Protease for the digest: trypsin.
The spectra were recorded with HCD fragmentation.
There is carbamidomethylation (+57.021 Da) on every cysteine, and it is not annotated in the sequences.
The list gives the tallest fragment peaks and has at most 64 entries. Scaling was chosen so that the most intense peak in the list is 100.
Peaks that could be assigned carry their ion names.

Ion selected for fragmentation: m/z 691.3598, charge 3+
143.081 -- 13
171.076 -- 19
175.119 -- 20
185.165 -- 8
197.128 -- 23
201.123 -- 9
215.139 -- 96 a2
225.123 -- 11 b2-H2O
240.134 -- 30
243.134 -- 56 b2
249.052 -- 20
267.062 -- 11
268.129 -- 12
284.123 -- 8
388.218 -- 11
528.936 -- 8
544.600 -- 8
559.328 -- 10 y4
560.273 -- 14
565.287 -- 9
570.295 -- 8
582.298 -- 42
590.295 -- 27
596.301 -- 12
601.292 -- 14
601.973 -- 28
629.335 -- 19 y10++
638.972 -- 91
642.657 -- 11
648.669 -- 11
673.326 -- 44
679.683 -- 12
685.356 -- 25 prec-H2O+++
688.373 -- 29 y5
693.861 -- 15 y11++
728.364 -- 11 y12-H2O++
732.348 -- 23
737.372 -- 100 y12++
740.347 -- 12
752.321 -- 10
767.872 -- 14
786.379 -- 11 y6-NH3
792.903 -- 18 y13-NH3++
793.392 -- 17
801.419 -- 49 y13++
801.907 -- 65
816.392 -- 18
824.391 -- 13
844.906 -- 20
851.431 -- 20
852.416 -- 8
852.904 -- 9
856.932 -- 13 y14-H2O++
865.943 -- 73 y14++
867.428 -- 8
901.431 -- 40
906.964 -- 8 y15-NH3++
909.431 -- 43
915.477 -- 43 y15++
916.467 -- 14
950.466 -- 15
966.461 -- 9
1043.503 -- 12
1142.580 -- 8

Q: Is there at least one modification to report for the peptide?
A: No.

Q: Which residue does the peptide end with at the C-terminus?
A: Lysine (K)

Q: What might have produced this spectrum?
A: ELVEKSEAVRQDEQQRK (prob. 99%)